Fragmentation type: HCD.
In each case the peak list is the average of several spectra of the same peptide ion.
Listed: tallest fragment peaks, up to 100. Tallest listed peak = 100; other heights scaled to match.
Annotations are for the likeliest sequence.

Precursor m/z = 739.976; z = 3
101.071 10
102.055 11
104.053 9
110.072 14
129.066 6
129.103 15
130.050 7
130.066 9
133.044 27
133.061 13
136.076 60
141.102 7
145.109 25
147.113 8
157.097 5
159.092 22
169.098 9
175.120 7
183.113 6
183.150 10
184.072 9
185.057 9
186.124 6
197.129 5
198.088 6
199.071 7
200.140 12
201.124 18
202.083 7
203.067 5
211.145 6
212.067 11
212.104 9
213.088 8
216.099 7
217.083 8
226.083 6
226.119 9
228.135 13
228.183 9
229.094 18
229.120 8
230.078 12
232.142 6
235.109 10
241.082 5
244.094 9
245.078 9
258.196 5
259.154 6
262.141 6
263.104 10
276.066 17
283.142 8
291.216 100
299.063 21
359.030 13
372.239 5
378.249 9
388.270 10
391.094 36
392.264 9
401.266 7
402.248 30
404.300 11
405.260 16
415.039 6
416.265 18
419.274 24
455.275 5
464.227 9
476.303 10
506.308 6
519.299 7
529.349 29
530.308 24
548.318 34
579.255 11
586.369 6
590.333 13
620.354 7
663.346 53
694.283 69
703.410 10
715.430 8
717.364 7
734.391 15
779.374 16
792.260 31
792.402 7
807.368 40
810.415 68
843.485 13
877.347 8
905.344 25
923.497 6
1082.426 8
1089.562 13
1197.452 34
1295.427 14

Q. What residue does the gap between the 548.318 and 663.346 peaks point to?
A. The residue mass of aspartate (D) is 115.027, which matches the gap of 115.028.

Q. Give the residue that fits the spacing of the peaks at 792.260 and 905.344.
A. Gap of 113.084 observed, consistent with residue mass 113.084 for leucine or isoleucine (L/I).

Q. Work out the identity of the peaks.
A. 291.216: y1 | 419.274: y2 | 548.318: y3 | 663.346: y4 | 810.415: y5 | 923.497: y6 | 232.142: b1 | 792.260: b5 | 905.344: b6 | 1295.427: b9 | 401.266: y2-H2O | 402.248: y2-NH3 | 530.308: y3-H2O | 792.402: y5-H2O | 464.227: b3-H3PO4 | 579.255: b4-H3PO4 | 694.283: b5-H3PO4 | 807.368: b6-H3PO4 | 1082.426: b8-H3PO4 | 1197.452: b9-H3PO4 | 877.347: a6 | 201.124: int(DI-CO) | 217.083: int(DE-CO) | 229.120: int(DI) | 235.109: int(FD-CO) | 245.078: int(DE) | 263.104: int(FD) | 276.066: int(C(cam)D) | 391.094: int(C(cam)DD) | 101.071: imm(Q) | 102.055: imm(E) | 133.044: imm(C(cam)) | 136.076: imm(Y) | 145.109: intact tag

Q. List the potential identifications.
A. (itraq4)-SYS(ph)DDIC(cam)DDIFDEQK(itraq4) [strong, 95%]

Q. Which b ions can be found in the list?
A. b1, b5, b6 and b9.